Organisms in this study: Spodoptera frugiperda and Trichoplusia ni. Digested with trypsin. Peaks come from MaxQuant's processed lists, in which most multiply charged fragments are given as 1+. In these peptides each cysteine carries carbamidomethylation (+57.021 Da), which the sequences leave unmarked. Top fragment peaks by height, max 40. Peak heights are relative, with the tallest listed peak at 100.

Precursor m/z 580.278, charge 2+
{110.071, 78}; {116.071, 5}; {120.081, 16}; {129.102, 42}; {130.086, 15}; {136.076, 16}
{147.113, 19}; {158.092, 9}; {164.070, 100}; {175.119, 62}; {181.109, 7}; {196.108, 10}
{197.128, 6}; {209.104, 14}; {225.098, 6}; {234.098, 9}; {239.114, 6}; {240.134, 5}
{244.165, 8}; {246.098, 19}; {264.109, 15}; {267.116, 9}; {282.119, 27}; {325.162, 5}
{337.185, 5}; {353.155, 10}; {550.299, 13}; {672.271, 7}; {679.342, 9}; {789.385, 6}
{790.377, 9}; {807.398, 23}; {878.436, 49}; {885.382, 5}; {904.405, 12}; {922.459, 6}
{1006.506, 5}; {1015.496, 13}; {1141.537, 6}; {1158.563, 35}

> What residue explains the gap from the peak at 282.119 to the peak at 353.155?
The gap amounts to 71.036; the matching residue is alanine (A) at residue mass 71.037.

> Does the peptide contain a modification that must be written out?
None.

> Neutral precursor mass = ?
Subtract 1.00728 from the m/z and multiply the result by 2: 1158.541 Da.

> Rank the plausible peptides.
- GSHAQELFDR	very high

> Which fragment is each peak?
110.071 is imm. H; 120.081 is imm. F; 158.092 is y1-NH3; 175.119 is y1; 181.109 is internal HA-CO; 209.104 is internal HA; 225.098 is internal SH; 264.109 is b3-H2O; 282.119 is b3; 325.162 is a4; 353.155 is b4; 550.299 is y4; 679.342 is y5; 789.385 is y6-H2O; 790.377 is y6-NH3; 807.398 is y6; 878.436 is y7; 1015.496 is y8